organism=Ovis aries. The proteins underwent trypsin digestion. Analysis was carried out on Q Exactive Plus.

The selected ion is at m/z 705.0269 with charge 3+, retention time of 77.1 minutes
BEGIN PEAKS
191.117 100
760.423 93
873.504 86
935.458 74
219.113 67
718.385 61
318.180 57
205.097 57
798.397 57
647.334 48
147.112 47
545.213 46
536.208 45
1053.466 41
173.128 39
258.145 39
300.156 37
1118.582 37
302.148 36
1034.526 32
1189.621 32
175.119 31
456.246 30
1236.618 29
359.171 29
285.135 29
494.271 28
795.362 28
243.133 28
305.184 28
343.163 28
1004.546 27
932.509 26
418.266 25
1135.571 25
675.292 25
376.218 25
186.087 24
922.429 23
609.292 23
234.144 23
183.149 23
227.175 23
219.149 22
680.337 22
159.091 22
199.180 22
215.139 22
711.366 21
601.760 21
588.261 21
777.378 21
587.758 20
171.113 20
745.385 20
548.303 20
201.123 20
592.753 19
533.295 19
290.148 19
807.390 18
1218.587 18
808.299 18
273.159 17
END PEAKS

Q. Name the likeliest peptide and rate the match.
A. FGILEGLM[Oxidation]TTVHSYTATQK, 99%

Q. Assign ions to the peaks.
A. y1 at 147.112, b2 at 205.097, y2-NH3 at 258.145, int(LEG) at 300.156, b3 at 318.180, y3 at 376.218, y5 at 548.303, y6 at 711.366, y14-CH4SO^2 at 745.385, y14^2 at 777.378, y7 at 798.397, y8 at 935.458, y9 at 1034.526, y10 at 1135.571, y11 at 1236.618